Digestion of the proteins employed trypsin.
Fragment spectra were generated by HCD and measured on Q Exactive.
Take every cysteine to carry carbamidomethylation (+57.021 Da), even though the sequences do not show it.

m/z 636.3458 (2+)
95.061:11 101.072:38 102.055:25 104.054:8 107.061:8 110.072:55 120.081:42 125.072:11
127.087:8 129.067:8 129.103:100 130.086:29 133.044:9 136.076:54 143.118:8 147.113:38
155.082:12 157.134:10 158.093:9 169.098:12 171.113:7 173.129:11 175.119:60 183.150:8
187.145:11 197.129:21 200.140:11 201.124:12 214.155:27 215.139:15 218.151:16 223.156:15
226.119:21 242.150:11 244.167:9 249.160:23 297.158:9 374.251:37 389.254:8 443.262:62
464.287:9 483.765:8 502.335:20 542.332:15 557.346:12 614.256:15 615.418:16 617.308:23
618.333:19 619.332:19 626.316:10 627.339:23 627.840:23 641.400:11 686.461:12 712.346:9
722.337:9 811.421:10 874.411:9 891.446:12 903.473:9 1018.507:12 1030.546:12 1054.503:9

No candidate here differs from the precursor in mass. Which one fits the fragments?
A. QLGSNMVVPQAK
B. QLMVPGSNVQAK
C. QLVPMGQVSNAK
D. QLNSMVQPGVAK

(A)
Totals of matched b and y ions: 7 for A, 4 for B, 4 for C and 4 for D.

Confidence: high
Peaks accounted for: a1 at 101.07 | imm. M at 104.05 | y1-H2O at 129.10 | y1-NH3 at 130.09 | y1 at 147.11 | y2-H2O at 200.14 | y2-NH3 at 201.12 | a2 at 214.16 | y2 at 218.15 | b2 at 242.15 | internal PQA at 297.16 | y4 at 443.26 | y5 at 542.33 | b6-NH3 at 614.26 | parent-H2O²⁺ at 627.34 | parent-H2O²⁺ M+1 at 627.84 | y6 at 641.40 | b7-H2O at 712.35 | b8-H2O at 811.42 | y10 at 1030.55